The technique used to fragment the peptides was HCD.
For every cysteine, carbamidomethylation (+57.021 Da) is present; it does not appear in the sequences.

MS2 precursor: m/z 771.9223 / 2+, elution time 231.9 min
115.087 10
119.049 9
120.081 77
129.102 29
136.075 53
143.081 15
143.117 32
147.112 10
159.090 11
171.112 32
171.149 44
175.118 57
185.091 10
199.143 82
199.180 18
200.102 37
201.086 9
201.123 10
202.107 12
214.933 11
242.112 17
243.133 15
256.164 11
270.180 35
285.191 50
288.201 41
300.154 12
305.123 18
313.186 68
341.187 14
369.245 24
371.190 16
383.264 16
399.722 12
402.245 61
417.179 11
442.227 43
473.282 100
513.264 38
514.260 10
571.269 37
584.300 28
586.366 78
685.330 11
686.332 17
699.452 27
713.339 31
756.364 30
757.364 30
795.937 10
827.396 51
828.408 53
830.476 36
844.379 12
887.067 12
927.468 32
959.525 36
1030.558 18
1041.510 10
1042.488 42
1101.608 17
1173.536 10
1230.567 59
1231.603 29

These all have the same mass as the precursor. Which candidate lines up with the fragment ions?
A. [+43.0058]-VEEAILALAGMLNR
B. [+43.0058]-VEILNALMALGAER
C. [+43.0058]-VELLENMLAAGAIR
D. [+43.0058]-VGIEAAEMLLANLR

Option: D; peptide: [+43.0058]-VGIEAAEMLLANLR.

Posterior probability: 0.90
Interpreted peaks: y4 = 473.282; y5 = 586.366; b3 = 313.186; y3 = 402.245; y1 = 175.118; a3 = 285.191; b4 = 442.227; y2 = 288.201; b5 = 513.264; b2 = 200.102; y8 = 959.525; internal-GI = 171.112; internal-GI-CO = 143.117; b7 = 713.339; b6 = 584.300; y6 = 699.452; y9 = 1030.558; y10 = 1101.608; internal-GIEA = 371.190; b1 = 143.081; internal-IE = 243.133; internal-GIE = 300.154; b8 = 844.379; a1 = 115.087; internal-EA = 201.086